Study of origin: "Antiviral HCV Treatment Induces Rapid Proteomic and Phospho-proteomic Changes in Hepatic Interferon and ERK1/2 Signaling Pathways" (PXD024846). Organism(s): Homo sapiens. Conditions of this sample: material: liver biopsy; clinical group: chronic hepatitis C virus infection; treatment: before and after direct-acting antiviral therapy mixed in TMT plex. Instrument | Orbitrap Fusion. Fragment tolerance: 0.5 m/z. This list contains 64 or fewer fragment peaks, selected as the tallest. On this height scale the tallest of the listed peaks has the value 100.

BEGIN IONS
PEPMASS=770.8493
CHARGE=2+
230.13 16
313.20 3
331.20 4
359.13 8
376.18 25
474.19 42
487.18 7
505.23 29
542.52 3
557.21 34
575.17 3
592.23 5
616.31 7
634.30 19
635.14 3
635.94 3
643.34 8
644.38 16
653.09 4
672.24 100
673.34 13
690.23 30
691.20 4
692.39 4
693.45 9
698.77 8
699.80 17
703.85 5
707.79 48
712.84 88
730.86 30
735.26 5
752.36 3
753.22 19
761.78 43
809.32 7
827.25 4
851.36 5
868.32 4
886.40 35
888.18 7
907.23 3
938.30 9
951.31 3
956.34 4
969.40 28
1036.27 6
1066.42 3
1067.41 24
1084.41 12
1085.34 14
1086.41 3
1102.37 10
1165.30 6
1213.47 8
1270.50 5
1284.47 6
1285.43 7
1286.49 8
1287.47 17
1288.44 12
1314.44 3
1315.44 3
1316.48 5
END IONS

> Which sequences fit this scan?
[TMT6plex]-EDT[Phospho]DHEEK[TMT6plex] [99%]

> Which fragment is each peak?
y1: 376.18
y2: 505.23
y3: 634.30
y5: 886.40
b1: 359.13
b2: 474.19
b5: 907.23
b6: 1036.27
b7: 1165.30
y2-18: 487.18
y3-18: 616.31
y5-18: 868.32
y6-98: 969.40
y7-98: 1084.41
b3-98: 557.21
b4-98: 672.24
b4-18: 752.36
b5-98: 809.32
b6-98: 938.30
a1: 331.20
b4-17 or y4-18: 753.22
y6 or b7-98: 1067.41
p-18^2: 761.78
y3 M+1: 635.14
b4-98 M+1: 673.34

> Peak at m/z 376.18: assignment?
mz=376.18; ion=y1; description=the last residue (K), charge 1+

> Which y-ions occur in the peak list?
y1, y2, y3 and y5.

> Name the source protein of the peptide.
PC4 and SFRS1-interacting protein (PSIP1, O75475), residues 120 to 127.